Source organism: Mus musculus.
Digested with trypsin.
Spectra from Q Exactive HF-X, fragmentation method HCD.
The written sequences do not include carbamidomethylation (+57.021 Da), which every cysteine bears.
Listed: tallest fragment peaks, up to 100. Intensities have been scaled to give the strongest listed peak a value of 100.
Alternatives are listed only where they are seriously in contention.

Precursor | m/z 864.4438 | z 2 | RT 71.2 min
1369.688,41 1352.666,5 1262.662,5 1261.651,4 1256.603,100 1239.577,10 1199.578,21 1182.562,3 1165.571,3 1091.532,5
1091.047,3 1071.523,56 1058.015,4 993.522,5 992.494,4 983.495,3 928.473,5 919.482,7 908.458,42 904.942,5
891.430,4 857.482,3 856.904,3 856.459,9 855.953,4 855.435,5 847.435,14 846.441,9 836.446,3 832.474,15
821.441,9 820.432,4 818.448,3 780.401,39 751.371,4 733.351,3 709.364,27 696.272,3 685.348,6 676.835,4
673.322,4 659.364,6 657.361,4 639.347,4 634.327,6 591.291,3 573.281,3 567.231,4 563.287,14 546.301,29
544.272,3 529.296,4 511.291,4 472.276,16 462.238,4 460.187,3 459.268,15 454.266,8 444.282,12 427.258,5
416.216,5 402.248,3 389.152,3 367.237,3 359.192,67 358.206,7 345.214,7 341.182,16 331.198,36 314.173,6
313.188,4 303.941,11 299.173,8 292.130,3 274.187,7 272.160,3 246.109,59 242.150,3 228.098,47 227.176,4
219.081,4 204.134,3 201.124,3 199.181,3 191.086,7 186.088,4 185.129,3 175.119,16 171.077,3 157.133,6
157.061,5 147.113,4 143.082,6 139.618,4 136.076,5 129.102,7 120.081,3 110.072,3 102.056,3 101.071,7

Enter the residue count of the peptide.
A total of 16 residues.

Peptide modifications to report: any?
Nope.

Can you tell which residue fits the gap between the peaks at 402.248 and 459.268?
A difference of 57.020 is observed; it matches glycine (G), residue mass 57.021.

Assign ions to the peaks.
immonium Q	101.07
immonium Y	136.08
b2-H2O	157.06
internal-AI-CO	157.13
y1	175.12
internal-AI	185.13
internal-GQ	186.09
internal-IL-CO	199.18
internal-IL	227.18
b3-H2O	228.10
b3	246.11
internal-SAI	272.16
y2	274.19
internal-QY	292.13
internal-LGQ	299.17
a4	331.20
b4-H2O	341.18
b4	359.19
y3	402.25
a5	444.28
b5-H2O	454.27
y4	459.27
internal-LGQY	462.24
b5	472.28
b6-H2O	511.29
b6	529.30
y5	546.30
y10-H2O++	591.29
b7-H2O	639.35
b7	657.36
y12-NH3++	676.84
y12++	685.35
y6	709.36
y7	780.40
prec-H2O++	855.44
y8-NH3	891.43
y8	908.46
y9	1071.52
y10	1199.58
y11-NH3	1239.58
y11	1256.60
y12-NH3	1352.67
y12	1369.69

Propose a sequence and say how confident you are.
* SSAILGQYQAYSGQVR - 99%

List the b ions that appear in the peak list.
b3, b4, b5, b6 and b7.

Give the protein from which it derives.
GDH/6PGL endoplasmic bifunctional protein (H6pd, Q8CFX1), residues 303 to 318.